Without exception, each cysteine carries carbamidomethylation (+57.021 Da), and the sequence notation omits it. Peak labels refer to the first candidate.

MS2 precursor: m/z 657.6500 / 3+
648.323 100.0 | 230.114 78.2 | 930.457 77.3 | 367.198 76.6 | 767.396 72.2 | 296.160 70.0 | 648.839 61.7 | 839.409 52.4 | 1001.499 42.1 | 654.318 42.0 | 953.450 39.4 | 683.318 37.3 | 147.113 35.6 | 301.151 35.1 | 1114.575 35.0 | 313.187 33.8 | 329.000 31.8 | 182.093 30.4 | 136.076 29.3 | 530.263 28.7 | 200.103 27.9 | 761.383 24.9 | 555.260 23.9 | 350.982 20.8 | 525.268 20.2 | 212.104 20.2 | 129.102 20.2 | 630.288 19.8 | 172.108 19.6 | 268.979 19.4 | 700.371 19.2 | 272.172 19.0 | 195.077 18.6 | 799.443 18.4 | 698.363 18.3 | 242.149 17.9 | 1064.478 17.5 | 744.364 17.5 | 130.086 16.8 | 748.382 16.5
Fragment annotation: y1 +K (147.11), y4 +NYM (555.26), y5 +Q (683.32), y7 +GV (839.41), y8 +N (953.45), b2 +TQ (230.11), b3 +A (301.15), b7 (761.38), y1-18 (129.10), y1-17 (130.09), y9-17 (1064.48), b2-18 (212.10), b6-18 (630.29), b7-17 (744.36), imm. Y (136.08)
Leading candidate: TQAPSYLQ[Deamidated]QNGVQNYMK (confidence 50%) / TQAPSYLQQNGVQNYMK with an M+1 precursor (confidence 35%) / TQAPSYLQQ[Deamidated]NGVQNYMK (confidence 10%)
Source protein: Cullin-5 (CUL5, Q93034)
Precursor neutral mass: 1969.928 Da

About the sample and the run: The sample analysed here came from Homo sapiens. Enzyme: trypsin. Dissociation method: HCD.